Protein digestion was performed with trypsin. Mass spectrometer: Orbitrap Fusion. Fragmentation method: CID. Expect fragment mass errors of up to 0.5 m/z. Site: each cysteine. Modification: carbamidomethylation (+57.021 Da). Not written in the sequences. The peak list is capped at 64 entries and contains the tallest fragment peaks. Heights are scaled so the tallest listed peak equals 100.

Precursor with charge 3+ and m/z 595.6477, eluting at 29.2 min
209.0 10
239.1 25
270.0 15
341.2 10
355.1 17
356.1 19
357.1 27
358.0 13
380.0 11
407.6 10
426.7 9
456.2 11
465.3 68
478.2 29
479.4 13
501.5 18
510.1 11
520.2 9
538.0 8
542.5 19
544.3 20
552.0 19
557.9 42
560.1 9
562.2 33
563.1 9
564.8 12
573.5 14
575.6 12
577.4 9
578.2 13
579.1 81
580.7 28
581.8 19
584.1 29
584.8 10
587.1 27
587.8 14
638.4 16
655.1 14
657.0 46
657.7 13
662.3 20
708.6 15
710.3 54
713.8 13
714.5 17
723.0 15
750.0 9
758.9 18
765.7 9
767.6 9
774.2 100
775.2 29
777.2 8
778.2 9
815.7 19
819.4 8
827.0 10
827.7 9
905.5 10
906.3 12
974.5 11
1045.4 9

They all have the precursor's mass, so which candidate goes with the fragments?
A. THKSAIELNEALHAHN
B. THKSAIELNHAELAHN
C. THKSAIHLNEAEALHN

Best fit: A

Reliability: confident
Fragment ions:
239.1  b2
270.0  y2
341.2  y3
478.2  y4
479.4  y4 isotope
562.2  b10++ or y15+++
638.4  b6
662.3  y6
710.3  y13++
723.0  b13++
774.2  y14++
827.0  b15++
905.5  y8